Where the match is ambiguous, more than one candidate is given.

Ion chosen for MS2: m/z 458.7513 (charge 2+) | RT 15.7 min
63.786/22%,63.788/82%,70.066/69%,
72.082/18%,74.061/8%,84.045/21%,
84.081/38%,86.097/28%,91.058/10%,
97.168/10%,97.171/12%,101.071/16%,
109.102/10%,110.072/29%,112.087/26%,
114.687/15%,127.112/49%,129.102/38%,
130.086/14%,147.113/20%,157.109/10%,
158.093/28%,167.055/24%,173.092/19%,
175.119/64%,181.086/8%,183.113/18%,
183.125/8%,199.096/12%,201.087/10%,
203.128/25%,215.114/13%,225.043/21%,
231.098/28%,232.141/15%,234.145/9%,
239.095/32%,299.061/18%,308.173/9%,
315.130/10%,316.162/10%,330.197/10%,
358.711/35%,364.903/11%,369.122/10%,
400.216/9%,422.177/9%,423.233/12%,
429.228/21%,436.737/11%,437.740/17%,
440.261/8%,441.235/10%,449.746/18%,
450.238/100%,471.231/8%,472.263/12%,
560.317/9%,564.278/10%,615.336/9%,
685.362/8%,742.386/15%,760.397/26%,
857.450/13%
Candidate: RAENITGR
P(correct): 99%
Calculated mass: 915.4886 Da | Mass error: -0.6 ppm | Share of listed intensity explained: 32% | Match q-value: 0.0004 | Neutral mass: 915.488 Da | Stretches of unproven order: A2-E3, I5-T6
Marked peaks:
74.061,Imm-T
84.045,Imm-E-H2O
86.097,Imm-L/I
112.087,Imm-R-NH3
157.109,y(1)-H2O+
158.093,y(1)-NH3+
175.119,y(1)+
215.114,y(2)-NH3+
232.141,y(2)+
315.130,int AEN
316.162,y(3)-NH3+
449.746,p-H2O++
450.238,p-NH3++
471.231,b(4)+
560.317,y(5)+
685.362,b(6)+
742.386,b(7)+
760.397,y(7)+

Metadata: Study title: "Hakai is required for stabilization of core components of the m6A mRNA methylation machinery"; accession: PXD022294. Origin (species): Drosophila melanogaster. Recorded for this sample: strain: S2R+; material: cells; genotype: control knockdown (lacZ dsRNA). Enzyme: trypsin. Spectra were recorded on Q Exactive Plus using HCD fragmentation.